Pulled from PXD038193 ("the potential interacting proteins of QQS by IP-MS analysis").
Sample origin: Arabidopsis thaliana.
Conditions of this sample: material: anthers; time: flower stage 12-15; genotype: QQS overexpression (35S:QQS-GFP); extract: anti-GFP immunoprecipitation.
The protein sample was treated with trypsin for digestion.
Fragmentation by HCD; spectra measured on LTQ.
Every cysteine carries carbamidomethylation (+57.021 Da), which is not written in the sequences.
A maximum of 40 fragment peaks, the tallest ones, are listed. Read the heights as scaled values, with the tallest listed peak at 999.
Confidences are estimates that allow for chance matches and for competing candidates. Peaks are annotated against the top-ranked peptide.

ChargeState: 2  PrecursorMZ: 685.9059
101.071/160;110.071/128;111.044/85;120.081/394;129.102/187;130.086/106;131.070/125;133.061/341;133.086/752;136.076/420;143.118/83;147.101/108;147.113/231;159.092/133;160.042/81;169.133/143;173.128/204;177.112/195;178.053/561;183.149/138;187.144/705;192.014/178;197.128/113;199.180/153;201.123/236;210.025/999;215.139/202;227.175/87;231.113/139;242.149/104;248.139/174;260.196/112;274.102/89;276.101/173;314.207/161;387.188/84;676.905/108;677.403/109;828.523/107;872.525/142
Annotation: 147.113 y1 +K, 260.196 y2 +I, 828.523 y7, 129.102 y1-H2O, 130.086 y1-NH3, 101.071 a1, 248.139 a2, 676.905 parent-H2O++, 677.403 parent-NH3++, 120.081 imm F
Candidates:
1. QFGPIENVILIK	good
Modified residues: none | Chemical formula: C65H107N15O17 | Calculated monoisotopic mass: 1369.7969 Da | Precursor error: +0.2 ppm | Bonds covered: 3 of 11 | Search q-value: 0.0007 | Observed mass: 1369.797 Da | Residues the ladder does not order: Q1-I5, E6-L10